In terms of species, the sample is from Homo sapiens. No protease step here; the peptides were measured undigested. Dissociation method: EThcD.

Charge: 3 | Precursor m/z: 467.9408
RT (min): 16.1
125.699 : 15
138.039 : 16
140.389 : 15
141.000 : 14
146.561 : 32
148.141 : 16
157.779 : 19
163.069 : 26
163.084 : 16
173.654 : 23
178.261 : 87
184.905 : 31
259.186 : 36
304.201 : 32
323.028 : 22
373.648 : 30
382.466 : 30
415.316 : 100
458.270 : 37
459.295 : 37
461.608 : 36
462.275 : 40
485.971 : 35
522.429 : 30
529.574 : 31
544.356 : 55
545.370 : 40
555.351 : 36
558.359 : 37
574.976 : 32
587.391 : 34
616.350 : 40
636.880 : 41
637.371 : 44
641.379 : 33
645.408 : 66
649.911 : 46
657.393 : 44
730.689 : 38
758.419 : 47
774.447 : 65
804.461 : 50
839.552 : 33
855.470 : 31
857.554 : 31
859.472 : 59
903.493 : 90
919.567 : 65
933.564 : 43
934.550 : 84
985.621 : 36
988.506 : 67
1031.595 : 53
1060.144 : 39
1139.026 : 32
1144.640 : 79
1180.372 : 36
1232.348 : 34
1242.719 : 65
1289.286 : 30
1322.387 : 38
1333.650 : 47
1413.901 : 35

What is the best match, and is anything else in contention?
KLRETEEKLQK
ID confidence: 0.99

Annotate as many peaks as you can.
| m/z | ion |
|---|---|
| 415.316 | c3 |
| 462.275 | precursor-NH3(3+) |
| 544.356 | c4 |
| 636.880 | c10(2+) |
| 637.371 | y10(2+) |
| 645.408 | c5 |
| 758.419 | z6 |
| 774.447 | y6 |
| 859.472 | z7 |
| 903.493 | c7 |
| 988.506 | z8 |
| 1031.595 | c8 |

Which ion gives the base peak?
At m/z 415.316 the ion is c3, which denotes the first 3 residues (KLR), charge 1+.

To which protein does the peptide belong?
ATPase MORC2 (MORC2, Q9Y6X9), residues 986 to 996.

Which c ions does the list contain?
c3, c4, c5, c7, c8 and c10.

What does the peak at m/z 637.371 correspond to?
m/z 637.371 is identified as y10(2+), representing the last 10 residues (LRETEEKLQK), charge 2+.